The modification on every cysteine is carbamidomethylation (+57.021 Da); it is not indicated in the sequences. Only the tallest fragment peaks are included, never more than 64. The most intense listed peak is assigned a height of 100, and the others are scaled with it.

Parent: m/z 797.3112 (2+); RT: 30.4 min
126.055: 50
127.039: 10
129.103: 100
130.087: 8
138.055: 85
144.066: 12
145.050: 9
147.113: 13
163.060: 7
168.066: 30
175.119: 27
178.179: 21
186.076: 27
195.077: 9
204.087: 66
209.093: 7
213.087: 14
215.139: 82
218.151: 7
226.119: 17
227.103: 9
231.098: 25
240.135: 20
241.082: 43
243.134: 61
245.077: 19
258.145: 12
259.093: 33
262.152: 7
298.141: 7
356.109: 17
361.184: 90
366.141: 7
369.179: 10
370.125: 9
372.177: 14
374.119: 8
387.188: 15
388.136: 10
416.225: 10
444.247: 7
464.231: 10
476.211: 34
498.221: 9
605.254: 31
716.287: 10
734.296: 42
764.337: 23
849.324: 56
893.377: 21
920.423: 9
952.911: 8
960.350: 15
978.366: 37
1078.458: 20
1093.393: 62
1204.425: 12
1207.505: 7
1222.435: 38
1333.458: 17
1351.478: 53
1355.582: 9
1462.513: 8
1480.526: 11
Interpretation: LEEEDEDEEDGER
Reliability: firm, 99%
Modified residues: none
Monoisotopic mass: 1592.5962 Da
Precursor mass error: +7.3 ppm
Intensity explained: 55%
Bonds covered: 11 of 12
Peak identities: 175.12 is y1, 361.18 is y3, 476.21 is y4, 605.25 is y5, 734.30 is y6, 849.32 is y7, 978.37 is y8, 1093.39 is y9, 1222.44 is y10, 1351.48 is y11, 1480.53 is y12, 243.13 is b2, 372.18 is b3, 716.29 is y6-18, 960.35 is y8-18, 1204.43 is y10-18, 1333.46 is y11-18, 1462.51 is y12-18, 215.14 is a2, 231.10 is internal EE-28, 241.08 is internal EE-18, 245.08 is internal ED, 259.09 is internal EE, 356.11 is internal EED-18, 370.13 is internal EEE-18, 374.12 is internal EED, 388.14 is internal EEE

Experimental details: Conditions of this sample: organism: Mus musculus; material: brain; treatment: untreated; extract: MAX glycopeptide enrichment. Protease for the digest: trypsin. Peptides were fragmented with HCD and the spectra were recorded on Orbitrap Fusion Lumos.